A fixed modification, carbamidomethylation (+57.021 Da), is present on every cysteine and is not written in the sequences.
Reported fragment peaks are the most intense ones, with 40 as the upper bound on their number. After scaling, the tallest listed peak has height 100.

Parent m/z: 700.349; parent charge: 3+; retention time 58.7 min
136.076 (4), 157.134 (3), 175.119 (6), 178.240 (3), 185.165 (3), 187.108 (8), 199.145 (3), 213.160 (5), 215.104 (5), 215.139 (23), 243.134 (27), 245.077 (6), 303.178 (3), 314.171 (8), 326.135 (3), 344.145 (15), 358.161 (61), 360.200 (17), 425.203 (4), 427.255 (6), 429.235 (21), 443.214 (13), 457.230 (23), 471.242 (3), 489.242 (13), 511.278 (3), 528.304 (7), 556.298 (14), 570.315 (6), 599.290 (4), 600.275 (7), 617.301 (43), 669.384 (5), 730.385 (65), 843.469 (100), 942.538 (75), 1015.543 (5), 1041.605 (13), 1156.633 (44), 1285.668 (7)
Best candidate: ALSTHALSIFGDHADVM(+15.99)AAR
Confidence: 60%
Neutral mass: 2098.025 Da
Explained peaks: 157.134 is a2, 175.119 is y1
Likely also present: IEDVVLIQEGGAR [z=2] - 243.134 is b2, 303.178 is y3, 358.161 is b3, 360.200 is y4, 457.230 is b4, 489.242 is y5, 556.298 is b5, 617.301 is y6, 669.384 is b6, 730.385 is y7, 843.469 is y8, 942.538 is y9, 1041.605 is y10, 1156.633 is y11, 1285.668 is y12

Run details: Species sampled: Moorella thermoacetica ATCC 39073. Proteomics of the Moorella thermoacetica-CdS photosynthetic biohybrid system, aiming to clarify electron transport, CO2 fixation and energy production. Conditions of this sample: strain: ATCC 39073. The protease here was trypsin. The peptide ions were fragmented by HCD; the mass spectrometer was Orbitrap Fusion Lumos.